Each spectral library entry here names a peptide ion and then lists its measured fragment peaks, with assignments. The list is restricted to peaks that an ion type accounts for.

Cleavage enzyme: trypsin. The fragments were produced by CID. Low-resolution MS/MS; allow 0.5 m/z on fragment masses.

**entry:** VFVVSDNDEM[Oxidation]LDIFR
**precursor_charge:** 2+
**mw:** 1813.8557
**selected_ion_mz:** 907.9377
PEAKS
1370.69,100 y11|322.38,57 y2|435.40,47 y3|1283.51,46 y10|735.73,44 y12^2+|1168.58,41 y9|1493.60,33 b13|785.04,31 y13^2+|550.30,27 y4|898.96,25 precursor-H2O^2+
346.26,25 b3|1371.59,15 y11 isotope|1469.66,14 y12|663.58,13 y5|876.65,12 b8|1248.49,12 b11-NH3|1265.55,12 b11|436.45,11 y3 isotope|1362.75,10 b12-H2O|1284.39,10 y10 isotope
445.24,10 b4|859.50,9 b8-NH3|939.62,9 y7|417.29,9 a4 or y3-H2O|1640.64,8 b14|988.68,8 b9-NH3|775.80,6 y13-H2O^2+|647.16,6 b6
Posterior probability: 99%

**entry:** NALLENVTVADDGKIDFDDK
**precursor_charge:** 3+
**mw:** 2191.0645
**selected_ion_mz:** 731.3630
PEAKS
947.72,100 y17^2+|891.15,53 y16^2+|1004.32,34 y18^2+|720.02,14 y13^2+|669.77,11 y12^2+ or y18^3+|299.21,10 b3|1039.61,6 y19^2+|584.27,3 y10^2+
Posterior probability: 99%